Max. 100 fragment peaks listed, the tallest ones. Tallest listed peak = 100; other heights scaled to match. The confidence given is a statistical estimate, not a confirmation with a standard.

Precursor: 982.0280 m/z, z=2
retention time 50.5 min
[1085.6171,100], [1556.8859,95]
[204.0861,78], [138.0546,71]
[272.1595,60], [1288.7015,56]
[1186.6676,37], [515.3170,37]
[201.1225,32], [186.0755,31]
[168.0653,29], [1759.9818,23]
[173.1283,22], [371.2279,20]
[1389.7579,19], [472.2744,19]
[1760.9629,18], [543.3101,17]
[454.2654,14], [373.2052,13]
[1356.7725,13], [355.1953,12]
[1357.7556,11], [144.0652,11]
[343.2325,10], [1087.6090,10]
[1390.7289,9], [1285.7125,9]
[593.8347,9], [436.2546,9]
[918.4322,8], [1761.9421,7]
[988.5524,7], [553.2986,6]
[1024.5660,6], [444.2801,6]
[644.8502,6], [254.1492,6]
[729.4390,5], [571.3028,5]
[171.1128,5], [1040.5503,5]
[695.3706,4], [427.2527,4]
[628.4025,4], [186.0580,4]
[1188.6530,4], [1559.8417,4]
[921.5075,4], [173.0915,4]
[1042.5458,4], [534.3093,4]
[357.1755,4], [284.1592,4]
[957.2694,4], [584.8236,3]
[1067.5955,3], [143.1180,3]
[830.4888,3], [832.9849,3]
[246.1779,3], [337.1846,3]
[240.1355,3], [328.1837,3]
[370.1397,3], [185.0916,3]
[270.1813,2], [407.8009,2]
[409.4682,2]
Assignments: 246.18 = y2 +VK, 515.32 = y5 +PAT, 628.40 = y6 +L, 729.44 = y7 +T, 830.49 = y8 +T, 988.55 = y10 +GT, 1085.62 = y11 +P, 543.31 = y11++, 1186.67 = y12 +T, 593.83 = y12++, 1285.71 = y13 +V, 1356.77 = y14 +A, 201.12 = b2 +TV, 272.16 = b3 +A, 371.23 = b4 +V, 472.27 = b5 +T, 1067.60 = y11-H2O, 534.31 = y11-H2O++, 584.82 = y12-H2O++, 254.15 = b3-H2O, 454.27 = b5-H2O, 1024.57 = b11-H2O, 173.13 = a2, 343.23 = a4, 444.28 = a5, 138.05 = oxonium HexNAc fragment, 144.07 = oxonium HexNAc fragment, 168.07 = oxonium HexNAc-2H2O, 186.08 = oxonium HexNAc-H2O, 204.09 = oxonium HexNAc, 1556.89 = Y0, 1759.98 = Y1, 143.12 = int VA-CO, 171.11 = int VA, 173.09 = int AT, 270.18 = int VAV, 355.20 = int VTPG, 357.18 = int TPGT, 571.30 = int PGTTTL
Interpretation: TVAVTPGTTTLPATVK plus O-linked sugar of composition HexNAc2 (+406.159 Da), site not determined
Confidence: fairly high, 90%
Observed mass: 1962.041 Da

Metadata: Source species: Mus musculus. Sample details: strain: NRAS-mutated mouse melanoma cells; material: cultured melanoma cells; medium: HAM F-12 with 10% fetal bovine serum; extract: anti-ARAF immunoprecipitation, on-bead tryptic digest. Proteolysis: trypsin. Instrument: Q Exactive HF-X; fragmentation: HCD.